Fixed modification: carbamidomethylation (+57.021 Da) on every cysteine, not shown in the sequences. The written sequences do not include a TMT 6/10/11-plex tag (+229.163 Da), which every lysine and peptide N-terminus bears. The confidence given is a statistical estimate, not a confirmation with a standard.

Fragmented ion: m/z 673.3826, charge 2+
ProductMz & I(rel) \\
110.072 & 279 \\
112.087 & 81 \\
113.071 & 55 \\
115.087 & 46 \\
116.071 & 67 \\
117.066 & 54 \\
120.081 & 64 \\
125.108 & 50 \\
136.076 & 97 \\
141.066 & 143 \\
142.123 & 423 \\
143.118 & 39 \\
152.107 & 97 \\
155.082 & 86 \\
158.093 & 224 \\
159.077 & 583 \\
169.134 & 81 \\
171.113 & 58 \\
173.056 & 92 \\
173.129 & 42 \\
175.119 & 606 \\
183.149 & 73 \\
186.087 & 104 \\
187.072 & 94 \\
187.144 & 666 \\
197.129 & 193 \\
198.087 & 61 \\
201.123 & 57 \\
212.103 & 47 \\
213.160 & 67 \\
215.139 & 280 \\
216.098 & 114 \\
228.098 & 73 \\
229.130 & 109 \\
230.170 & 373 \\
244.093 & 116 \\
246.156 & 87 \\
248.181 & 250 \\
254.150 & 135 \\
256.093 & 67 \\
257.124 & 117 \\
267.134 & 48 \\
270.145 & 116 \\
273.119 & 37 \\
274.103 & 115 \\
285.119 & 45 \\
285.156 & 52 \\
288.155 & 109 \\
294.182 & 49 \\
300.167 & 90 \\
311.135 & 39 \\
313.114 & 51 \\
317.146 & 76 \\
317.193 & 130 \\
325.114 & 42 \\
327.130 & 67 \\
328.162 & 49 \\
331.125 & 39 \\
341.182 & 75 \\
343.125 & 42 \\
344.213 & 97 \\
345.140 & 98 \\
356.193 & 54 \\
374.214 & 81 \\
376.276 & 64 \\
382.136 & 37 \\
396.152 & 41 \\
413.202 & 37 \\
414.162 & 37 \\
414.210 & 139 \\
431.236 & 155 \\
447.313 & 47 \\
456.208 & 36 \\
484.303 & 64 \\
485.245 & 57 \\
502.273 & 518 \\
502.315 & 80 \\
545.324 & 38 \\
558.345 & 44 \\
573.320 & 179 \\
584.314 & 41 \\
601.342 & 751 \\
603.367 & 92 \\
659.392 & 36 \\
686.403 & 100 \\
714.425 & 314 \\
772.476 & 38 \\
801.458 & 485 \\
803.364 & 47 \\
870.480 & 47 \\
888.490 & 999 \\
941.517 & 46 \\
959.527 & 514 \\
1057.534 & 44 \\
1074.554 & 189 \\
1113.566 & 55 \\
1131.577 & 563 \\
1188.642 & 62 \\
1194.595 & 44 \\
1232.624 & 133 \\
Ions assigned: y1+ +R 175.119; y2+ +A 246.156; y4+ +AG 374.214; b1+ +N 344.213; b3+ +LT 558.345; b4+ +T 659.392; b5+ +L 772.476; y1-NH3+ 158.093; y2-NH3+ 229.130; y5-H2O+ 485.245; immonium R-NH3 112.087; intact tag 230.170
Candidate sequences: {"NLTTLAEAGAR": 0.85}
Mods: only the fixed ones
Calculated mass: 1344.7564 Da
Error: -4.3 ppm
Intensity explained: 13%
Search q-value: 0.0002
Protein: Flavin prenyltransferase UbiX (ubiX, Q31LX9)
Position in protein: 153-163
Order taken from the database: L2-T3, A6-E7, A8-G9

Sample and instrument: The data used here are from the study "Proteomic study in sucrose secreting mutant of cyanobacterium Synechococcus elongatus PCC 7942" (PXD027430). Biological source: Synechococcus elongatus PCC 7942 = FACHB-805. Sample conditions: strain: PCC 7942. The protein sample was treated with trypsin for digestion. Measured on Q Exactive HF.